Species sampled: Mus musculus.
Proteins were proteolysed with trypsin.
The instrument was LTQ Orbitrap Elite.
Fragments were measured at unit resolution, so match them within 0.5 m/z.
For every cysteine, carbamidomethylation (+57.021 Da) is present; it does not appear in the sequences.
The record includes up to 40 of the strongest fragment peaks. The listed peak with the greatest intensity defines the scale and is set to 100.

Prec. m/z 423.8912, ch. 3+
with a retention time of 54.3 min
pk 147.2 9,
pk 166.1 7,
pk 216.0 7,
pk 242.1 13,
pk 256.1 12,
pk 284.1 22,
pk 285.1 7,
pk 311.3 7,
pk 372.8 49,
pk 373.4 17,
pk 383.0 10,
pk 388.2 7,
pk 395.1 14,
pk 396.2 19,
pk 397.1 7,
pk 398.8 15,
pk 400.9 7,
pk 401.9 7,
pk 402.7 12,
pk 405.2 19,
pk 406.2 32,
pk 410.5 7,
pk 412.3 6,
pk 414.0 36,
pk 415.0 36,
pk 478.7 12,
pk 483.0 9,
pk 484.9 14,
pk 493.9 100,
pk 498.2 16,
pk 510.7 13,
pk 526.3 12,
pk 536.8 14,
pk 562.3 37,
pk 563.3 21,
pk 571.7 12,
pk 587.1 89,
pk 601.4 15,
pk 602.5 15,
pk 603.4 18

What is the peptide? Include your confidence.
PWLENRTPEK
Match probability: 99%
Alternative assignments: none

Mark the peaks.
147.2: y1 | 372.8: y6++ | 493.9: y8++ | 587.1: y9++ | 284.1: b2 | 526.3: b4 | 398.8: b6++ | 562.3: b9++ | 256.1: a2 | 498.2: b8++ or a4